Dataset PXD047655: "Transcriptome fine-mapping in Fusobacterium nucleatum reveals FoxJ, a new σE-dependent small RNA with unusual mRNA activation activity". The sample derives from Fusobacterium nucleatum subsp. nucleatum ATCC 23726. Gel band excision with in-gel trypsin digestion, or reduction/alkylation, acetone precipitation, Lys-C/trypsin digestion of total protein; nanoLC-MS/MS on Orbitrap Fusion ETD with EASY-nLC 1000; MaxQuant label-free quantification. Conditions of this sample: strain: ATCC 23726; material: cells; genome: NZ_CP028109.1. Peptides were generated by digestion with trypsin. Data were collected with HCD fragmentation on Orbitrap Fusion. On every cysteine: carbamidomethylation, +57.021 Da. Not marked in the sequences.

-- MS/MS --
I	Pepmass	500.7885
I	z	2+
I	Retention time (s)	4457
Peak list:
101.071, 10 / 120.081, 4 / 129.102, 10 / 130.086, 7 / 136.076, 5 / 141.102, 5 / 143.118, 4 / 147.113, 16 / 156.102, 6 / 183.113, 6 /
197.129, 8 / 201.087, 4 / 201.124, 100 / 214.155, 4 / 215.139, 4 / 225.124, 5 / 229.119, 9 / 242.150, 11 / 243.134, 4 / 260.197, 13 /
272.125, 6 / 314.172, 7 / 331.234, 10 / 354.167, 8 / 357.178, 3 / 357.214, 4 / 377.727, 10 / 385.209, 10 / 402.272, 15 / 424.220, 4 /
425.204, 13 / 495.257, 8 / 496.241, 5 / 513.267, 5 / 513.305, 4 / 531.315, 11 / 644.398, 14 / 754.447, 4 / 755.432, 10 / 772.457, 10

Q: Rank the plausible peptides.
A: DIQLEAAIK
Reliability: high

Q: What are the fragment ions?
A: 101.071 = immonium Q | 129.102 = y1-H2O | 130.086 = y1-NH3 | 147.113 = y1 | 201.087 = int. EA | 201.124 = a2 | 214.155 = int. IQ-CO | 215.139 = int. LE-CO | 225.124 = int. LE-H2O | 229.119 = b2 | 242.150 = int. IQ | 243.134 = int. LE | 260.197 = y2 | 272.125 = int. EAA | 314.172 = int. LEA | 331.234 = y3 | 357.178 = b3 | 377.727 = y7-H2O(2+) | 385.209 = int. LEAA | 402.272 = y4 | 513.305 = y5-H2O | 531.315 = y5 | 644.398 = y6 | 754.447 = y7-H2O | 755.432 = y7-NH3 | 772.457 = y7